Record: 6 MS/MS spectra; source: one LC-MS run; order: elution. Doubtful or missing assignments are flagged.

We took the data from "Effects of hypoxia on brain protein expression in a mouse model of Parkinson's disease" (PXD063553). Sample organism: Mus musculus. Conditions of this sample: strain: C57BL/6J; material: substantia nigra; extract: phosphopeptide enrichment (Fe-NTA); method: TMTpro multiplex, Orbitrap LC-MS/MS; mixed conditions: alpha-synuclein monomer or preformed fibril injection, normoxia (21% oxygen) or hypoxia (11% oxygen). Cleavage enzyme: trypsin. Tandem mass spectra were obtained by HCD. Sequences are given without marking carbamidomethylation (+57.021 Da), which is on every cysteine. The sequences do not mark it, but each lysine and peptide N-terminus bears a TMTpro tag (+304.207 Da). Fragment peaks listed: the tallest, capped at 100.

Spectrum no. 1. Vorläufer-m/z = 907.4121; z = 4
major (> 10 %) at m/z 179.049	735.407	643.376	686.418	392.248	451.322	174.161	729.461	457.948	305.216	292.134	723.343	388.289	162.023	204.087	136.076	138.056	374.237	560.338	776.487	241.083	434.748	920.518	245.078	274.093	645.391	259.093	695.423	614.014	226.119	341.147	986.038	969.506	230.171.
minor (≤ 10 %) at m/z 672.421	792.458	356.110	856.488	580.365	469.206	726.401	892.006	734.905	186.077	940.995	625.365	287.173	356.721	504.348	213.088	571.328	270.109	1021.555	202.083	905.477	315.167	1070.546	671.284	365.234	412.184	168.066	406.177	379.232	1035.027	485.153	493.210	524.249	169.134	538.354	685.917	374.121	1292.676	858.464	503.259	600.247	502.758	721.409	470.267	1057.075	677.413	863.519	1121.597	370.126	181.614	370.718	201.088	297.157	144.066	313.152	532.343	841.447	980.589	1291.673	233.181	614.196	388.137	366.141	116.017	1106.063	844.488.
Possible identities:
1) SPAT(+79.97)PQAKPDGAAGMAAEEEEDEYSGGLC, probability 98%
Ion assignments: 179.049 -> y1; 292.134 -> y2; 406.177 -> y4; 493.210 -> y5; 392.248 -> b1; 560.338 -> b3; 735.407 -> b8²⁺; 841.447 -> b10²⁺; 905.477 -> b12²⁺; 940.995 -> b13²⁺; 969.506 -> b14²⁺; 1035.027 -> b15²⁺; 1070.546 -> b16²⁺; 1106.063 -> b17²⁺; 643.376 -> b4-H3PO4; 723.343 -> b4-H2O; 686.418 -> b8-H3PO4²⁺; 726.401 -> b8-H2O²⁺; 792.458 -> b10-H3PO4²⁺; 856.488 -> b12-H3PO4²⁺; 892.006 -> b13-H3PO4²⁺; 920.518 -> b14-H3PO4²⁺; 986.038 -> b15-H3PO4²⁺; 1021.555 -> b16-H3PO4²⁺; 1057.075 -> b17-H3PO4²⁺; 1121.597 -> b18-H3PO4²⁺; 532.343 -> a3; 201.088 -> internal-AE; 202.083 -> internal-SGG; 213.088 -> internal-PD; 226.119 -> internal-PQ; 241.083 -> internal-EE-H2O; 245.078 -> internal-ED; 259.093 -> internal-EE; 270.109 -> internal-PDG; 297.157 -> internal-PQA; 315.167 -> internal-SGGL; 341.147 -> internal-PDGA; 356.110 -> internal-EED-H2O; 370.126 -> internal-EEE-H2O; 374.121 -> internal-EED; 388.137 -> internal-EEE; 412.184 -> internal-PDGAA; 469.206 -> internal-PDGAAG; 504.348 -> internal-AK; 645.391 -> internal-KPD; 729.461 -> internal-PQAK; 136.076 -> immonium Y; 305.216 -> cleaved tag

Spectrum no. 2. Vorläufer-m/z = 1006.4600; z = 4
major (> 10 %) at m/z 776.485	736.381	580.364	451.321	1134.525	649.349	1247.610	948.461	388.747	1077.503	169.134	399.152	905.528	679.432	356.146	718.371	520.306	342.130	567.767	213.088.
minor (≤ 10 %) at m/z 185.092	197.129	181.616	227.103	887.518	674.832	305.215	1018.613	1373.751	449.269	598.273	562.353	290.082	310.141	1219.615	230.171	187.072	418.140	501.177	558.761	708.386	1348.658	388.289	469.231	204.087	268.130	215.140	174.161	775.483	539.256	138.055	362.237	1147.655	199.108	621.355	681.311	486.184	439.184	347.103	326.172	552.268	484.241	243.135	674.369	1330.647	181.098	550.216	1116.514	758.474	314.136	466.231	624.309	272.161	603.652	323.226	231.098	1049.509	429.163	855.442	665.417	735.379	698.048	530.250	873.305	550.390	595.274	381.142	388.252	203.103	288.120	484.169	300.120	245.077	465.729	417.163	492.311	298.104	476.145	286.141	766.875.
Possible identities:
1) GSAESPDEGITTTEGEGECEQT(+79.97)PEELEPVEK, probability 40%
2) GSAESPDEGITTT(+79.97)EGEGECEQTPEELEPVEK, probability 30%
3) GSAESPDEGITT(+79.97)TEGEGECEQTPEELEPVEK, probability 25%
The fragments leave the site open.
Ion assignments (best match): 451.321 -> y1; 580.364 -> y2; 679.432 -> y3; 776.485 -> y4; 388.747 -> y4²⁺; 905.528 -> y5; 1018.613 -> y6; 1147.655 -> y7; 1373.751 -> y9; 362.237 -> b1; 449.269 -> b2; 520.306 -> b3; 649.349 -> b4; 736.381 -> b5; 948.461 -> b7; 1077.503 -> b8; 1134.525 -> b9; 1247.610 -> b10; 1348.658 -> b11; 562.353 -> y2-H2O; 758.474 -> y4-H2O; 887.518 -> y5-H2O; 718.371 -> b5-H2O; 1116.514 -> b9-H2O; 1330.647 -> b11-H2O; 492.311 -> a3; 621.355 -> a4; 708.386 -> a5; 1049.509 -> a8; 1219.615 -> a10; 169.134 -> internal-PV-CO; 185.092 -> internal-SP; 187.072 -> internal-EG; 197.129 -> internal-PV; 199.108 -> internal-PE-CO; 203.103 -> internal-TT; 213.088 -> internal-PD; 215.140 -> internal-IT; 227.103 -> internal-PE; 231.098 -> internal-TE; 243.135 -> internal-EL; 245.077 -> internal-DE; 272.161 -> internal-GIT; 288.120 -> internal-SAE; 290.082 -> internal-EC; 300.120 -> internal-SPD; 314.136 -> internal-ESP; 326.172 -> internal-EPV; 342.130 -> internal-PDE; 347.103 -> internal-GEC; 356.146 -> internal-PEE; 399.152 -> internal-PDEG; 417.163 -> internal-TEGE; 418.140 -> internal-CEQ; 429.163 -> internal-ESPD; 469.231 -> internal-PEEL; 476.145 -> internal-EGEC; 598.273 -> internal-PEELE; 305.215 -> cleaved tag

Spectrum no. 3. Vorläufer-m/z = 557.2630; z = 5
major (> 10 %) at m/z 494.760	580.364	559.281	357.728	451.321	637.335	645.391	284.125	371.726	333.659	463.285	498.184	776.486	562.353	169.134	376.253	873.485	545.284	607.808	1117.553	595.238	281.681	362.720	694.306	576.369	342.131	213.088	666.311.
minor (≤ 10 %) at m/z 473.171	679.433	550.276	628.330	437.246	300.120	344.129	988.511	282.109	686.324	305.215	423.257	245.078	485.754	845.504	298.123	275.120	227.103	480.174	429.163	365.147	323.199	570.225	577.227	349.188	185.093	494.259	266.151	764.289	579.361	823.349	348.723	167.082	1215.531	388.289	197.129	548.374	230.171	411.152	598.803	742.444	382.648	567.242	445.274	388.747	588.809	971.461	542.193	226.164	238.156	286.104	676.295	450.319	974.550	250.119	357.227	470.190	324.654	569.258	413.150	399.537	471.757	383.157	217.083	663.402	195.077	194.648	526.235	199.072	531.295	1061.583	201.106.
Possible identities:
1) ASLS(+79.97)PMDEPVPDSES(+79.97)PVEK, probability 98%
Ion assignments: 451.321 -> y1; 226.164 -> y1²⁺; 580.364 -> y2; 679.433 -> y3; 776.486 -> y4; 388.747 -> y4²⁺; 686.324 -> y9²⁺; 376.253 -> b1; 463.285 -> b2; 576.369 -> b3; 971.461 -> b6; 1215.531 -> b8; 562.353 -> y2-H2O; 281.681 -> y2-H2O²⁺; 845.504 -> y5-H3PO4; 423.257 -> y5-H3PO4²⁺; 974.550 -> y6-H3PO4; 1061.583 -> y7-H3PO4; 531.295 -> y7-H3PO4²⁺; 588.809 -> y8-H3PO4²⁺; 637.335 -> y9-H3PO4²⁺; 445.274 -> b2-H2O; 645.391 -> b4-H3PO4; 742.444 -> b5-H3PO4; 873.485 -> b6-H3PO4; 988.511 -> b7-H3PO4; 1117.553 -> b8-H3PO4; 548.374 -> a3; 282.109 -> internal-PDS-H2O; 300.120 -> internal-PDS; 342.131 -> internal-DEP; 344.129 -> internal-PMD; 429.163 -> internal-PDSE; 473.171 -> internal-PMDE; 570.225 -> internal-PMDEP; 305.215 -> cleaved tag

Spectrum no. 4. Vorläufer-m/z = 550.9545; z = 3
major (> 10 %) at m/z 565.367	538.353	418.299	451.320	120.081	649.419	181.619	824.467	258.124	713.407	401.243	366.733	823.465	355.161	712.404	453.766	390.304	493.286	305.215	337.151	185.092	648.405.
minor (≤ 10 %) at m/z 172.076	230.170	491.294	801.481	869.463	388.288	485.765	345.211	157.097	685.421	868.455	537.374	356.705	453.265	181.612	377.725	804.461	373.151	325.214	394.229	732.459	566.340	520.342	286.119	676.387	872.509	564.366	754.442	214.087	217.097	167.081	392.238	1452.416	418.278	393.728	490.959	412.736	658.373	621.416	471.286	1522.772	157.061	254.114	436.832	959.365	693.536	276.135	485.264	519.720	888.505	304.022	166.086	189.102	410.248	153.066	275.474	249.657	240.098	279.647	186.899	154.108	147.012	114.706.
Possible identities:
1) LFM(+15.99)SS(+79.97)FSK, probability 85%
2) LFM(+15.99)S(+79.97)SFSK, probability 10%
The fragments leave the site open.
Ion assignments (best match): 451.320 -> y1; 538.353 -> y2; 685.421 -> y3; 418.299 -> b1; 565.367 -> b2; 712.404 -> b3; 520.342 -> y2-H2O; 754.442 -> y4-H3PO4; 377.725 -> y4-H3PO4²⁺; 648.405 -> b3-CH4SO; 868.455 -> b5-H3PO4; 390.304 -> a1; 537.374 -> a2; 120.081 -> immonium F; 305.215 -> cleaved tag

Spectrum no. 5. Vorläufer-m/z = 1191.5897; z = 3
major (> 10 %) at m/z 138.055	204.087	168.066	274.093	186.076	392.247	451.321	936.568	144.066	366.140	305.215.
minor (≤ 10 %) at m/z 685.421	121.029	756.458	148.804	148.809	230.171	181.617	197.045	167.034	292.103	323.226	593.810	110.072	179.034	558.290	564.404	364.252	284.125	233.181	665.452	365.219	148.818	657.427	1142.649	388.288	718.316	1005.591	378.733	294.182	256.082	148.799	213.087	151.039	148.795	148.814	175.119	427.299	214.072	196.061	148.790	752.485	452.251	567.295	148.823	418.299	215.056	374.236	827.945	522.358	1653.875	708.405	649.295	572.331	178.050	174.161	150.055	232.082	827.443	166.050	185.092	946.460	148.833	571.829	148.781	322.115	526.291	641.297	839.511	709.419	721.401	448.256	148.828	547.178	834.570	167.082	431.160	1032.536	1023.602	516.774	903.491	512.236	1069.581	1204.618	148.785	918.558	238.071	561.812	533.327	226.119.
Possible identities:
1) SPPVAM(+15.99)ETASTGMAAVPDALDHS(+79.97)PSSTLK, probability 99%
Ion assignments: 451.321 -> y1; 564.404 -> y2; 665.452 -> y3; 752.485 -> y4; 839.511 -> y5; 936.568 -> y6; 392.247 -> b1; 685.421 -> b4; 756.458 -> b5; 903.491 -> b6; 1032.536 -> b7; 1204.618 -> b9; 918.558 -> y6-H2O; 1005.591 -> y7-H3PO4; 1142.649 -> y8-H3PO4; 571.829 -> y8-H3PO4²⁺; 721.401 -> y11-H3PO4²⁺; 1653.875 -> y13-H3PO4; 827.443 -> y13-H3PO4²⁺; 1069.581 -> b8-CH4SO; 364.252 -> a1; 657.427 -> a4; 110.072 -> immonium H; 305.215 -> cleaved tag; 572.331 -> y8-H3PO4²⁺ iso1; 827.945 -> y13-H3PO4²⁺ iso1

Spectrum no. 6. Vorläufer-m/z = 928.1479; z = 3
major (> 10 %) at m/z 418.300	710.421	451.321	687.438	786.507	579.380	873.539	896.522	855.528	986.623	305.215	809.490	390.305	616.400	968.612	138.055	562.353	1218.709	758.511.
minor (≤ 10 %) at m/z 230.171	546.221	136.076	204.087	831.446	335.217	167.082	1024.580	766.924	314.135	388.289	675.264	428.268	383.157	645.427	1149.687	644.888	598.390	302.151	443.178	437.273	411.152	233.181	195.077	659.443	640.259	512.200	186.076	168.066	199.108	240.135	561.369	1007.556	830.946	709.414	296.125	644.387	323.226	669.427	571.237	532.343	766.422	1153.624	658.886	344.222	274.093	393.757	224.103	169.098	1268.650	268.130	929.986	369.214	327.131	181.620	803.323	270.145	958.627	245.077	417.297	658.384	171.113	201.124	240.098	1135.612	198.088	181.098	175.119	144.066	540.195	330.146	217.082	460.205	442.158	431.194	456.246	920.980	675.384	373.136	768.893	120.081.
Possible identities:
1) LPTAVSLYS(+79.97)PTDEQSVMQK, probability 98%
Ion assignments: 451.321 -> y1; 579.380 -> y2; 710.421 -> y3; 809.490 -> y4; 896.522 -> y5; 1024.580 -> y6; 1153.624 -> y7; 1268.650 -> y8; 418.300 -> b1; 616.400 -> b3; 687.438 -> b4; 786.507 -> b5; 873.539 -> b6; 986.623 -> b7; 1149.687 -> b8; 561.369 -> y2-H2O; 562.353 -> y2-NH3; 1007.556 -> y6-NH3; 1135.612 -> y7-H2O; 598.390 -> b3-H2O; 669.427 -> b4-H2O; 855.528 -> b6-H2O; 968.612 -> b7-H2O; 1218.709 -> b9-H3PO4; 390.305 -> a1; 659.443 -> a4; 758.511 -> a5; 958.627 -> a7; 171.113 -> internal-AV; 181.098 -> internal-PT-H2O; 199.108 -> internal-PT; 201.124 -> internal-SL; 217.082 -> internal-TD; 245.077 -> internal-DE; 270.145 -> internal-PTA; 296.125 -> internal-PTD-H2O; 314.135 -> internal-PTD; 369.214 -> internal-PTAV; 373.136 -> internal-DEQ; 443.178 -> internal-PTDE; 456.246 -> internal-PTAVS; 571.237 -> internal-PTDEQ; 136.076 -> immonium Y; 305.215 -> cleaved tag